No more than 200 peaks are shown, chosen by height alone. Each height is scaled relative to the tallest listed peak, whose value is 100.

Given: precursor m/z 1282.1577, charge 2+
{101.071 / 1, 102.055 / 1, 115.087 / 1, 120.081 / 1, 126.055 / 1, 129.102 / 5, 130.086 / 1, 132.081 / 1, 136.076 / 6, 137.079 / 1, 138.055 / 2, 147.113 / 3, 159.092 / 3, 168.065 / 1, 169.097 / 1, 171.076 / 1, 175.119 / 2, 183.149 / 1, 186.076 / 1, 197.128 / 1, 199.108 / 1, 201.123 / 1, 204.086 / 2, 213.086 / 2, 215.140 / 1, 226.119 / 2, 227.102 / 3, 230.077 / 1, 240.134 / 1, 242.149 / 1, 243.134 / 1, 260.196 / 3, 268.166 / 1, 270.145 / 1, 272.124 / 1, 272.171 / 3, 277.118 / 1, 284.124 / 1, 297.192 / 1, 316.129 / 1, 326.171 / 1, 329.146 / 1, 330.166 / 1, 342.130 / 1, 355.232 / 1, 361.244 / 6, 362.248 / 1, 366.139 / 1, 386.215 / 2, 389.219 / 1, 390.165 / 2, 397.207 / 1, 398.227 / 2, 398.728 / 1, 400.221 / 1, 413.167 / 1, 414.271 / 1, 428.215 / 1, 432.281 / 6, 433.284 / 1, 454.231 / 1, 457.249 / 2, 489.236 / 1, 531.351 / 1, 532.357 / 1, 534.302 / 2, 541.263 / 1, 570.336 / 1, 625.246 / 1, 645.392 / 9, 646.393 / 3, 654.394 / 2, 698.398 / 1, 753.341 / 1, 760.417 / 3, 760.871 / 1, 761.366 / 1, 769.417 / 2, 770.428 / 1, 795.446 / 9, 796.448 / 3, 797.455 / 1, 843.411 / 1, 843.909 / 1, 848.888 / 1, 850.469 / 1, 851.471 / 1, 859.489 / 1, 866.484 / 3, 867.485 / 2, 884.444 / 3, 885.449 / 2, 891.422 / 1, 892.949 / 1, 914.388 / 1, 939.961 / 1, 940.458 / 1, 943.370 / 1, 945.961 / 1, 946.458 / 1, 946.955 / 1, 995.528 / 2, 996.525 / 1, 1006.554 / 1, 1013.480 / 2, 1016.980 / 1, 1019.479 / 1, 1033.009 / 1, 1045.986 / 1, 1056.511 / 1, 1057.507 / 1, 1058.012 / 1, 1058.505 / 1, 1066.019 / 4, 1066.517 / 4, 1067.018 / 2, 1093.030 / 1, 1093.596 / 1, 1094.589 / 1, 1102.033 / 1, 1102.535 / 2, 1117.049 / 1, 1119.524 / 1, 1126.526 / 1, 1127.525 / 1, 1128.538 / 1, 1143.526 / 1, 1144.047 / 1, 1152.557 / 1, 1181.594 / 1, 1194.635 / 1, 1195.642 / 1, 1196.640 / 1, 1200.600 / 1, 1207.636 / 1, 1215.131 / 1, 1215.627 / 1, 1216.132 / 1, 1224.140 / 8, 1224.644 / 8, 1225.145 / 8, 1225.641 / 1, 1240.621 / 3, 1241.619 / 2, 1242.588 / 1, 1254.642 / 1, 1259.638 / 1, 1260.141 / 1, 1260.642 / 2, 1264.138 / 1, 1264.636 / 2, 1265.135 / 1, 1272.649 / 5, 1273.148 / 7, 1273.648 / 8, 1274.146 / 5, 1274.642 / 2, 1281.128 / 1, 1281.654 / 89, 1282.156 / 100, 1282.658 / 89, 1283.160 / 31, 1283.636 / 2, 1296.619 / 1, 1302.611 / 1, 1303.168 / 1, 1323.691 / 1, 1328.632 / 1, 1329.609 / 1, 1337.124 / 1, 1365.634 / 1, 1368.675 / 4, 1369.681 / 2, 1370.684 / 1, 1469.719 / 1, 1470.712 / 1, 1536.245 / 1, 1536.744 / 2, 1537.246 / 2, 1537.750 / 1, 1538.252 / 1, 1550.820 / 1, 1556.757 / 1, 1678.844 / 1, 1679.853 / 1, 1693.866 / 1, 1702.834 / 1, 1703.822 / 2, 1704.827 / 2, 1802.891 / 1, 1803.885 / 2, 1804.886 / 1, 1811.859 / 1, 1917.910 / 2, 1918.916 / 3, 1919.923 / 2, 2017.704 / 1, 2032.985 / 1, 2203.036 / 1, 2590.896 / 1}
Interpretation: DGVLLRDDENLQTSFVDNVATLK as its M+1 isotope (90%)
Calculated mass: 2561.2973 Da
Share of listed intensity explained: 80%
Species: Homo sapiens
Precursor neutral mass: 2562.301 Da (M+1 peak)
Order not shown by the fragments: G2-V3
Peak labels: 101.071 immonium Q, 102.055 immonium E, 120.081 immonium F, 129.102 y1-H2O, 130.086 y1-NH3, 147.113 y1, 197.128 internal TL-H2O, 215.140 internal TL, 230.077 internal DN, 242.149 internal LQ, 260.196 y2, 272.124 b3, 329.146 internal VDN, 361.244 y3, 362.248 y3 isotope, 414.271 y4-H2O, 428.215 internal VDNV, 432.281 y4, 433.284 y4 isotope, 531.351 y5, 532.357 y5 isotope, 645.392 y6, 646.393 y6 isotope, 654.394 b6, 760.417 y7, 769.417 b7, 843.411 b15-H2O++, 843.909 b15-H2O++ isotope, 859.489 y8, 884.444 b8, 885.449 b8 isotope, 892.949 b16-H2O++, 945.961 y17-H2O++, 946.458 y17-NH3++, 946.955 y17-NH3++ isotope, 1006.554 y9, 1013.480 b9, 1033.009 y18++, 1057.507 b19-NH3++, 1058.012 b19-NH3++ isotope, 1058.505 b19-NH3++ 2nd isotope, 1066.019 b19++, 1066.517 b19++ isotope, 1067.018 b19++ 2nd isotope, 1093.030 b20-NH3++, 1093.596 y10, 1127.525 b10, 1128.538 b10 isotope, 1194.635 y11, 1195.642 y11 isotope, 1196.640 y11 2nd isotope, 1215.131 y22-H2O++, 1215.627 y22-NH3++, 1216.132 y22-NH3++ isotope, 1224.140 y22++, 1224.644 y22++ isotope, 1225.145 y22++ 2nd isotope, 1225.641 y22++ 3rd isotope, 1240.621 b11, 1241.619 b11 isotope, 1272.649 p-H2O++, 1273.148 p-H2O++ isotope, 1273.648 p-H2O++ 2nd isotope, 1274.146 p-H2O++ 3rd isotope, 1281.654 p++, 1282.156 p++ isotope, 1282.658 p++ 2nd isotope, 1283.160 p++ 3rd isotope, 1368.675 b12, 1369.681 b12 isotope, 1370.684 b12 2nd isotope, 1469.719 b13, 1470.712 b13 isotope, 1556.757 b14, 1678.844 y15, 1679.853 y15 isotope, 1703.822 b15, 1704.827 b15 isotope, 1802.891 b16, 1803.885 b16 isotope, 1804.886 b16 2nd isotope, 1917.910 b17, 1918.916 b17 isotope, 1919.923 b17 2nd isotope

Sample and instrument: This one is from Homo sapiens. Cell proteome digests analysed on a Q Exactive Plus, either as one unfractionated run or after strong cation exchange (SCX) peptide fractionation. Experimental condition: method: strong cation exchange fractionation; extract: strong cation exchange peptide fraction; fraction: SCX fraction 4. Enzyme used for proteolysis: trypsin. Fragmentation = HCD.